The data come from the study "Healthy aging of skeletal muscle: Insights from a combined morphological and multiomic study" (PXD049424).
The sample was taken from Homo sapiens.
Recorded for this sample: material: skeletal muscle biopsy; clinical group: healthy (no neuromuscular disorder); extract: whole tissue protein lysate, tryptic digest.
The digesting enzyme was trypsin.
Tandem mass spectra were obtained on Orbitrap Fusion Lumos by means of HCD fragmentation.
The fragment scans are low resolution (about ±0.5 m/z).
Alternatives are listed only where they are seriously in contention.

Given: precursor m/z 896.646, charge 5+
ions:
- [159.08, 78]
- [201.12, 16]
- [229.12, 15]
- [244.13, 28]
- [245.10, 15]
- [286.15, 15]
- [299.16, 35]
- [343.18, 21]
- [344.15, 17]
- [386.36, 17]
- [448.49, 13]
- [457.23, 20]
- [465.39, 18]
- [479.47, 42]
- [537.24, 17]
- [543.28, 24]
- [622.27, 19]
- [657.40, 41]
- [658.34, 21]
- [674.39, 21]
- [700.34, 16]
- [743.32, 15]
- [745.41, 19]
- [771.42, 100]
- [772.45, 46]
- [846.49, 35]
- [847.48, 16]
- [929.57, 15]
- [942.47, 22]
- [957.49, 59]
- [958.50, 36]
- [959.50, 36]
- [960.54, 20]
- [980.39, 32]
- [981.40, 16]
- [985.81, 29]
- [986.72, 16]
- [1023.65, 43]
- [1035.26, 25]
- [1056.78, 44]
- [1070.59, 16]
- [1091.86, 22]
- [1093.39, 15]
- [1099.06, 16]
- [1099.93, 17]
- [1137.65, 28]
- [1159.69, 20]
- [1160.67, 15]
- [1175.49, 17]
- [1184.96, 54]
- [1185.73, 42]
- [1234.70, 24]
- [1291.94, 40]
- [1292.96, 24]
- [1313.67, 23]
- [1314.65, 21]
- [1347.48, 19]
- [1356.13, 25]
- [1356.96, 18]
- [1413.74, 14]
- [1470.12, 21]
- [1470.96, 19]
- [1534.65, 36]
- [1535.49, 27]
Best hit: RAAPFNNWLDGAVEDLQDVWLVHSVEETQSLLTAHDQFK - 99%
Formula: C201H300N54O63; Calculated monoisotopic mass: 4478.1931 Da; Protein: Alpha-actinin-3 (ACTN3, Q08043); Order not shown by the fragments: R1-A3, P4-F5, G11-A12, D15-Q17, D18-V19, V22-Q29, S30-L31, D36-K39
Assignments: imm W 159.08, b3 299.16, b7^2+ 386.36, b8^2+ 479.47, y4 537.24, b5 543.28, b6 657.40, b6 13C 658.34, y5 674.39, y6 745.41, b7 771.42, b7 13C 772.45, y7 846.49, y7 13C 847.48, y8-NH3 942.47, b8 957.49, b8 13C 958.50, y8 959.50, y8 13C 960.54, y25^3+ 980.39, y18^2+ 1035.26, b19^2+ 1056.78, b9 1070.59, y19^2+ 1091.86, y29^3+ 1099.06, y10 1159.69, y10 13C 1160.67, y20^2+ 1184.96, y22^2+ 1291.94, b12 1313.67, b12 13C 1314.65, y23^2+ or y35-H2O^3+ 1356.13, y25^2+ 1470.12, y26^2+ 1534.65